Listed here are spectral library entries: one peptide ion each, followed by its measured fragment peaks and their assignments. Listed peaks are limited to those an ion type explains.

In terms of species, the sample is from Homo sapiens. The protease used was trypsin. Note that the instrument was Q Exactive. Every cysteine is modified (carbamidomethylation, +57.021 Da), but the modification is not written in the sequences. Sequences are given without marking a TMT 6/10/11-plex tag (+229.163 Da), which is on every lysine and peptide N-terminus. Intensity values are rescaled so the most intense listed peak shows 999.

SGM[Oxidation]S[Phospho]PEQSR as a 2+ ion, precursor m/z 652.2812
-----
> 112.086 157 Imm-R-NH3
> 175.118 408 y1
> 230.169 635 intact tag
> 262.150 145 y2
> 289.206 292 a1
> 317.201 156 b1
> 374.221 184 b2
> 390.208 366 y3
> 457.259 164 b3-CH4SO
> 590.279 216 b4-H3PO4
> 603.290 278 prec-H3PO4++
> 616.302 999 y5
> 685.328 110 y6-H3PO4
-----
Reliability: very strong, 99%

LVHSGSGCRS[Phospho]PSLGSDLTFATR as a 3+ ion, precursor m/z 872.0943
-----
> 110.071 428 Imm-H
> 112.087 122 Imm-R-NH3
> 120.081 230 Imm-F
> 158.092 121 y1-NH3
> 175.119 372 y1
> 225.098 78 int(HS)
> 230.170 999 intact tag
> 237.134 54 int(VH)
> 259.140 121 y2-NH3
> 276.166 63 y2
> 290.194 56 b3++
> 315.259 376 a1
> 330.177 60 y3-NH3
> 343.253 674 b1
> 347.204 55 y3
> 414.327 121 a2
> 442.322 437 b2
> 494.271 99 y4
> 551.387 70 a3
> 579.380 191 b3
> 583.800 50 b9-NH3++
> 592.313 117 b9++
> 595.318 53 y5
> 626.823 214 b10-H3PO4++
> 666.412 61 b4
> 708.402 575 y6
> 839.432 87 prec-H3PO4+++
> 839.766 155 prec-H3PO4+++ iso1
> 904.951 99 b16-H3PO4++
> 905.450 123 b16-H3PO4++ iso1
> 910.463 53 y8
> 967.483 212 y9
> 969.462 58 y19-H3PO4++
> 1080.569 114 y10
> 1087.522 66 y21-H3PO4++
> 1167.595 85 y11
> 1246.638 68 y12-H2O
> 1264.650 389 y12
> 1333.673 83 y13-H3PO4
-----
Reliability: very strong, 99%

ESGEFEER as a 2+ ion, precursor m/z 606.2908
-----
> 112.087 134 Imm-R-NH3
> 120.080 464 Imm-F
> 157.108 41 y1-H2O
> 158.092 312 y1-NH3
> 175.119 999 y1
> 187.070 59 int(GE)
> 230.170 415 intact tag
> 241.081 64 int(EE-H2O)
> 249.122 81 int(EF-CO)
> 259.091 41 int(EE)
> 274.102 114 int(SGE)
> 277.117 119 int(EF)
> 287.134 77 y2-NH3
> 304.161 480 y2
> 331.218 167 a1
> 359.214 122 b1
> 446.244 80 b2
> 503.264 175 b3
> 580.273 154 y4
> 604.313 230 a4
> 632.307 685 b4
> 751.379 138 a5
> 766.333 55 y6
> 779.375 215 b5
> 853.366 190 y7
> 880.418 77 a6
> 908.418 143 b6
-----
Reliability: very strong, 99%